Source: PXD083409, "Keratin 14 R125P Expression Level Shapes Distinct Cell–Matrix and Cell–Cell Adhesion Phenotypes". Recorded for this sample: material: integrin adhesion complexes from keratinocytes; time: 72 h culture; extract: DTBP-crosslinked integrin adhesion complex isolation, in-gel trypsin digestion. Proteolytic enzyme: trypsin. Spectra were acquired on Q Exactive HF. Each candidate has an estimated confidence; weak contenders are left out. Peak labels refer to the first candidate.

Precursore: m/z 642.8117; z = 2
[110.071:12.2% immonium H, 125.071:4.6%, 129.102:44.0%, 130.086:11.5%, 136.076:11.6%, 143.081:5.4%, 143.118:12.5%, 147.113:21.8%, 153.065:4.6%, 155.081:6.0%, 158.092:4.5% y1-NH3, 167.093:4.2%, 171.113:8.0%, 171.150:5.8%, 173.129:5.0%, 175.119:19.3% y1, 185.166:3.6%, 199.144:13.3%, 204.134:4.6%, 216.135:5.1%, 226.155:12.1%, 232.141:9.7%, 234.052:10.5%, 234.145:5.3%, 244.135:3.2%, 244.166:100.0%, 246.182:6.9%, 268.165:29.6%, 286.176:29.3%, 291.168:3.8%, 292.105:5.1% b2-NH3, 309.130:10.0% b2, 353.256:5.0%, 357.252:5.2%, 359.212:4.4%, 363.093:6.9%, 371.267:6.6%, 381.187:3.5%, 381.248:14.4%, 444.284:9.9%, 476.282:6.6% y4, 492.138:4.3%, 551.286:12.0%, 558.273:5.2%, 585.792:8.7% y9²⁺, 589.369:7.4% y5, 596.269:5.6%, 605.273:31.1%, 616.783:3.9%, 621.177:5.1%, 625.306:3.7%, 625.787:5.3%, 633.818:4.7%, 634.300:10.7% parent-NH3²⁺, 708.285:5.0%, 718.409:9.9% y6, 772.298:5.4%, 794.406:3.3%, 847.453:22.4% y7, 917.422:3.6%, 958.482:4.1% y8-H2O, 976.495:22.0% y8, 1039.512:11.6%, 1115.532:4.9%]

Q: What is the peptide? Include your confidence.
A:
  NH(+57.02)EEEISTLR (0.90)

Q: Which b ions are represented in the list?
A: b2.